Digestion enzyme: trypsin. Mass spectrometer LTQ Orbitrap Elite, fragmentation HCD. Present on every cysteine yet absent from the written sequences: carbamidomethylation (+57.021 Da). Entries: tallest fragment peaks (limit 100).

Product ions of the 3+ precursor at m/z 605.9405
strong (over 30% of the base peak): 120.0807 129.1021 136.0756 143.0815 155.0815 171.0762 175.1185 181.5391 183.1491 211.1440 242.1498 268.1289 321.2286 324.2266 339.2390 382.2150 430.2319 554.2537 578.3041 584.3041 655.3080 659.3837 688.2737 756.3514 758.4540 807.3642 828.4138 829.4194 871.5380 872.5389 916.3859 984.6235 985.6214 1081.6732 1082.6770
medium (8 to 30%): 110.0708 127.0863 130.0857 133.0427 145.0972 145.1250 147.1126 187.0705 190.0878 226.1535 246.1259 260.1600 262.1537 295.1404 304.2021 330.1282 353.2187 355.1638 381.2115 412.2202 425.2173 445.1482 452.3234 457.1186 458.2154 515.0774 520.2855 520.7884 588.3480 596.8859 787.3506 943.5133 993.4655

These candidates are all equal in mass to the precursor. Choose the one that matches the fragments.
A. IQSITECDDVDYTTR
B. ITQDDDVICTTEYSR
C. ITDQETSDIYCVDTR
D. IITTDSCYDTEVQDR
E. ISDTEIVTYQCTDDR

(B)

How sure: near certain, 99%
Fragment annotation: y7 at 916.39, y6 at 756.35, y1 at 175.12, imm(Y) at 136.08, y5 at 655.31, b6 at 688.27, y4 at 554.25, b7 at 787.35, imm(C(cam)) at 133.04, y3 at 425.22, y2 at 262.15
Likely also present: KPILVATAVAAR/2 at m/z 605.39, with b2 at 226.15, b3 at 339.24, b4 at 452.32, y6 at 588.35, y7 at 659.38, y8 at 758.45, y9 at 871.54, y10 at 984.62, y11 at 1081.67